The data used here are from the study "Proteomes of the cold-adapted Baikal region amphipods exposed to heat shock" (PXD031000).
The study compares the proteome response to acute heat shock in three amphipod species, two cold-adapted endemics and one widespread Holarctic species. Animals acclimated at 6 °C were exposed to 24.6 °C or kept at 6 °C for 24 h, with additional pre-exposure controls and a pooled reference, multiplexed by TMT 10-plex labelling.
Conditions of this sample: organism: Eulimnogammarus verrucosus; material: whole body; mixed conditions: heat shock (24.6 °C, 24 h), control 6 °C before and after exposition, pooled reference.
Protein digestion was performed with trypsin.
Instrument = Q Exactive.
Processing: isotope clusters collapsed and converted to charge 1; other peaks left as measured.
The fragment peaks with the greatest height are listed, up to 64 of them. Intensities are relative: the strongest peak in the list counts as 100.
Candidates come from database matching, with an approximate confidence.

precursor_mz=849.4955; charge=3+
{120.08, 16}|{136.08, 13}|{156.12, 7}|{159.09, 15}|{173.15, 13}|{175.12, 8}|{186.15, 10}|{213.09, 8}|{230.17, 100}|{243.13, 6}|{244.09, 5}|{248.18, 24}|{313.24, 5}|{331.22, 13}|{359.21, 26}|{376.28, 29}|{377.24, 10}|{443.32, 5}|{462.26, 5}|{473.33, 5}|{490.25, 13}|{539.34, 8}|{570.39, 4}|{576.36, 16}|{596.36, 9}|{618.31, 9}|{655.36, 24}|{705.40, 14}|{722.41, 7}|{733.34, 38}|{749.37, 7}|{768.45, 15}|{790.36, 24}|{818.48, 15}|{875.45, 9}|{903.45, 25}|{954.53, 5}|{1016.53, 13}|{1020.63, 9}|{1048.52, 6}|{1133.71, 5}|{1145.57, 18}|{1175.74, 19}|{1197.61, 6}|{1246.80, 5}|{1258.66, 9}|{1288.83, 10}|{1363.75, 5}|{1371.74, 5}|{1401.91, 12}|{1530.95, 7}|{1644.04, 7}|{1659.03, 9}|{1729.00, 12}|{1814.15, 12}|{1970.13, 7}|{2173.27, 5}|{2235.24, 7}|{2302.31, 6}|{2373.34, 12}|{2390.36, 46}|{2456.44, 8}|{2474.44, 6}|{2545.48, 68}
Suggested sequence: [TMT6plex]-EMQDGILELIK[TMT6plex]LEK[TMT6plex]EA
Posterior probability: 0.99
PTMs: a TMT 6/10/11-plex tag on the N-terminus, a TMT 6/10/11-plex tag on K11 and a TMT 6/10/11-plex tag on K14
Elemental formula: C105[13C]12H199N22[15N]3O34S
Calculated mass: 2545.4646 Da
Precursor mass error: +0.0 ppm
Matched intensity: 48%
Bond coverage: 13 of 15
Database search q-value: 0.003
Observed mass: 2545.465 Da
Ion assignments:
* 576.36 = y3 +K[TMT6plex]EA
* 705.40 = y4 +E
* 818.48 = y5 +L
* 1175.74 = y6 +K[TMT6plex]
* 1288.83 = y7 +I
* 1401.91 = y8 +L
* 1530.95 = y9 +E
* 1644.04 = y10 +L
* 1814.15 = y12 +GI
* 359.21 = b1 +[TMT6plex]-E
* 490.25 = b2 +M
* 618.31 = b3 +Q
* 733.34 = b4 +D
* 790.36 = b5 +G
* 903.45 = b6 +I
* 1016.53 = b7 +L
* 1145.57 = b8 +E
* 1258.66 = b9 +L
* 1371.74 = b10 +I
* 1729.00 = b11 +K[TMT6plex]
* 331.22 = a1
* 462.26 = a2
* 875.45 = a6
* 230.17 = intact tag